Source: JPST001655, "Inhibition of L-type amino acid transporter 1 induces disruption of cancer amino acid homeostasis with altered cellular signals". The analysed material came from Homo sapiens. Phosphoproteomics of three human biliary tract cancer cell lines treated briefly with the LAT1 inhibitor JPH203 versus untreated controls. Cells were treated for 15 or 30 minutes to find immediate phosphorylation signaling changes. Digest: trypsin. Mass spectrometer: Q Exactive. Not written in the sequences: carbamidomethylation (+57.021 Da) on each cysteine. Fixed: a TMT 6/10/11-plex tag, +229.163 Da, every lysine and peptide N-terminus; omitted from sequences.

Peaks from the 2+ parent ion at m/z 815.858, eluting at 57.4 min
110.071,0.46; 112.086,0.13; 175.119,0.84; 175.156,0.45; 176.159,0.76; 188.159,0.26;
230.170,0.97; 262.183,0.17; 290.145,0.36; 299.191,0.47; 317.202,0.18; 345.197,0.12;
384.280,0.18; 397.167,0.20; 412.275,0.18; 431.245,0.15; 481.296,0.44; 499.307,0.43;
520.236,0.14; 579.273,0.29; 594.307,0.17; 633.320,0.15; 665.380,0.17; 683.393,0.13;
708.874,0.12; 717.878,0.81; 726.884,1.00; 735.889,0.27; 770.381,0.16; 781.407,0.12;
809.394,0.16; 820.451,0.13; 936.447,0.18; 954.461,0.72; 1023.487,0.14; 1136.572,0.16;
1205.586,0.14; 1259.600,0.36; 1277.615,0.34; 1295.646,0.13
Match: S[Phospho]LS[Phospho]PSHLTEDR
ID confidence: 0.70
Next best: S[Phospho]LSPS[Phospho]HLTEDR - 0.25
From protein: Zinc finger CCCH domain-containing protein 13 (ZC3H13, Q5T200)
Position in protein: 875-885
Taxon: Homo sapiens
Neutral mass: 1629.701 Da
Labelled peaks for the leading candidate: 175.119 [y1]; 290.145 [y2]; 520.236 [y4]; 633.320 [y5]; 770.381 [y6]; 954.461 [y8]; 397.167 [b1]; 936.447 [y8-18]; 1023.487 [y9-98]; 1136.572 [y10-98]; 412.275 [b2-98]; 579.273 [b3-98]; 110.071 [Imm-H]; 112.086 [Imm-R-17]; 230.170 [tag ion]